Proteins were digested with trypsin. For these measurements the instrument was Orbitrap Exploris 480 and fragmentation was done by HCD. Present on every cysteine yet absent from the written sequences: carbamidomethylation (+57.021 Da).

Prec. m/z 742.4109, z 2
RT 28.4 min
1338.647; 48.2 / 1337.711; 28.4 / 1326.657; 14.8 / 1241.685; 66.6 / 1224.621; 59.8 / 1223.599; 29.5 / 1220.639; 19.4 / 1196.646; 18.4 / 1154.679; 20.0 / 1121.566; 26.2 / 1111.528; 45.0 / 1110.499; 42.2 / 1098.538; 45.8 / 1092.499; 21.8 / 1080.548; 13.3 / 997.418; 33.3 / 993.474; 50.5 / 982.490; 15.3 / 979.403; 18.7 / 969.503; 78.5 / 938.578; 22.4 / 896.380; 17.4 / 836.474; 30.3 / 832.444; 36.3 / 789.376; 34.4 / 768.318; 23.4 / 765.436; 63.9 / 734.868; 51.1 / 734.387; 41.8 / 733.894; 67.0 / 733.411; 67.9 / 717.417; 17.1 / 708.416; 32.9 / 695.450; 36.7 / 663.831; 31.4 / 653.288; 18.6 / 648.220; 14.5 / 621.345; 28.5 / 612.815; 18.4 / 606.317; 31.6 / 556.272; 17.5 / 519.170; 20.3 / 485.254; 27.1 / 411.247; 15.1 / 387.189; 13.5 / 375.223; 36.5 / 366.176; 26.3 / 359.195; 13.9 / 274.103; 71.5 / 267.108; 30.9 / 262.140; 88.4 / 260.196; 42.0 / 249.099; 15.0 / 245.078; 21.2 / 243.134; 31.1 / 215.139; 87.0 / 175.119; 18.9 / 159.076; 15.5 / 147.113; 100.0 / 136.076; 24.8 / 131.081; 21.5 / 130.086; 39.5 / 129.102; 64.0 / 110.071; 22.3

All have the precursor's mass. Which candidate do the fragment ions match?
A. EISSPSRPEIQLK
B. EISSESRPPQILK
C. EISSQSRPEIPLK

Choice B, EISSESRPPQILK.

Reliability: 99%
Labelled peaks:
ion	m/z
y1	147.113
y2	260.196
y6	695.450
y8	938.578
y11	1241.685
y11²⁺	621.345
b2	243.134
b7	789.376
b10	1111.528
b10²⁺	556.272
b11	1224.621
b11²⁺	612.815
b12	1337.711
y1-H2O	129.102
y1-NH3	130.086
a2	215.139
p-H2O²⁺	733.411
p-NH3²⁺	733.894